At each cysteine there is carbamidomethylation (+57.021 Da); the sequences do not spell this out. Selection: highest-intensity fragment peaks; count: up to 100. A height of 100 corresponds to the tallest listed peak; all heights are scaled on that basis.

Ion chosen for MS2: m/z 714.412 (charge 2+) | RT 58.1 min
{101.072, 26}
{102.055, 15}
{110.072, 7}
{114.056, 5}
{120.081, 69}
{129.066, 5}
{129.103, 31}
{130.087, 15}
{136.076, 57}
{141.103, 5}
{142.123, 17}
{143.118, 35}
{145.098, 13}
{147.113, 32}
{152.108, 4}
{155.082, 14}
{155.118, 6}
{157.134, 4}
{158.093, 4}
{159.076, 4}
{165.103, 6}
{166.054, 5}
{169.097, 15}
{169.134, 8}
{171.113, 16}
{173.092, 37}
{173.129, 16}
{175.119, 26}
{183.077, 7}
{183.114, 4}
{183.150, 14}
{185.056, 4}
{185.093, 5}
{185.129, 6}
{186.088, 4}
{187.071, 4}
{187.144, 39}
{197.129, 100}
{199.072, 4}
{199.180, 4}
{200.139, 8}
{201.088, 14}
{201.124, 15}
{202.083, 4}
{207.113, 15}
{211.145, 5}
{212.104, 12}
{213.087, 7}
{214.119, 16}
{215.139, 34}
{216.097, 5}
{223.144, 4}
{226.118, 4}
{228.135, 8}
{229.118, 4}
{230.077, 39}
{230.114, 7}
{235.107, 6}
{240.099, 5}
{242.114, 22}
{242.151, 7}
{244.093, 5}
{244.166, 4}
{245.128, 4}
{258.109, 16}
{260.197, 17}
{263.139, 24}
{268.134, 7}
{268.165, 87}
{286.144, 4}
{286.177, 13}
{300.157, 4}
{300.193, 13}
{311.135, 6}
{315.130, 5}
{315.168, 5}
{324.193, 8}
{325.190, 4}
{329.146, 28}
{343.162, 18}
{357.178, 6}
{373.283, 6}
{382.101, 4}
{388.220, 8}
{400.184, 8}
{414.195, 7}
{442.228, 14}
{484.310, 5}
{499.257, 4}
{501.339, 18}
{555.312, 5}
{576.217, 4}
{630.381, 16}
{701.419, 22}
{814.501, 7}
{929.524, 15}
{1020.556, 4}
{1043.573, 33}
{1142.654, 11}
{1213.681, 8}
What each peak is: {"147.113": "y1", "260.197": "y2", "373.283": "y3", "501.339": "y4", "630.381": "y5", "701.419": "y6", "814.501": "y7", "929.524": "y8", "1043.573": "y9", "1142.654": "y10", "1213.681": "y11", "215.139": "b2", "286.177": "b3", "129.103": "y1-18", "130.087": "y1-17", "484.310": "y4-17", "197.129": "b2-18", "268.165": "b3-18", "187.144": "a2", "300.157": "int. DIA", "329.146": "int. VND", "343.162": "int. NDI", "400.184": "int. AVND", "414.195": "int. NDIA", "442.228": "int. VNDI", "101.072": "imm. Q", "102.055": "imm. E"}
Plausible peptides:
#1 ITAVNDIAEQLLK: firm
Calculated mass: 1426.8031 Da | Matched intensity: 45%

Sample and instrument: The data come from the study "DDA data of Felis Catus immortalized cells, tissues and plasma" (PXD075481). Sample species: Felis catus. Experimental condition: material: brain tissue; health: healthy. Enzyme: trypsin. The peptide ions were fragmented by HCD; the mass spectrometer was Q Exactive HF.